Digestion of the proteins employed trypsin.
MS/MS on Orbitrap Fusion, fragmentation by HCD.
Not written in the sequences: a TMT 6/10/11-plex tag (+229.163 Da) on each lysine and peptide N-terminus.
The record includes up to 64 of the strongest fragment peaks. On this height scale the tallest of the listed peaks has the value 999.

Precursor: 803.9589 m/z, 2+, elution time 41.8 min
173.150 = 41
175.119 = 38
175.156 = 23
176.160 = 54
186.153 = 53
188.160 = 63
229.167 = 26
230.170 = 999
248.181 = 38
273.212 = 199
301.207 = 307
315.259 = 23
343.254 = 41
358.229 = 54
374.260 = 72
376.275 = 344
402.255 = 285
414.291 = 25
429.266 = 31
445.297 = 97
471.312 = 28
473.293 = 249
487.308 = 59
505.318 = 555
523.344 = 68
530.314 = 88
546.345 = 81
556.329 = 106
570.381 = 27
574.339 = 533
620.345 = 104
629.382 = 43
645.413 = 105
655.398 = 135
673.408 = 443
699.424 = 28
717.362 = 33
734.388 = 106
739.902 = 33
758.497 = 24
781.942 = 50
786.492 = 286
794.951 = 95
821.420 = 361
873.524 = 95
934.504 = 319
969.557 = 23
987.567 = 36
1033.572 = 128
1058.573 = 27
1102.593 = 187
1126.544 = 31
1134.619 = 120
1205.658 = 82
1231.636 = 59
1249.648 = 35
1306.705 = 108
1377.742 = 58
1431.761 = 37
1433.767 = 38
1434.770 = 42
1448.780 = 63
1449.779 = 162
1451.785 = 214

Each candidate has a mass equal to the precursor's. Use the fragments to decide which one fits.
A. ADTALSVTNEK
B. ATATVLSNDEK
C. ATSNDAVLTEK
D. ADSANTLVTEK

Option B.

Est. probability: 99%
Ion assignments: 230.170 intact tag, 273.212 a1, 301.207 b1, 374.260 a2, 376.275 y1, 402.255 b2, 445.297 a3, 473.293 b3, 487.308 y2-H2O, 505.318 y2, 546.345 a4, 556.329 b4-H2O, 574.339 b4, 620.345 y3, 645.413 a5, 655.398 b5-H2O, 673.408 b5, 717.362 y4-NH3, 734.388 y4, 758.497 a6, 786.492 b6, 794.951 precursor-H2O^2, 821.420 y5, 873.524 b7, 934.504 y6, 969.557 b8-H2O, 987.567 b8, 1033.572 y7, 1102.593 b9, 1134.619 y8, 1205.658 y9, 1231.636 b10, 1306.705 y10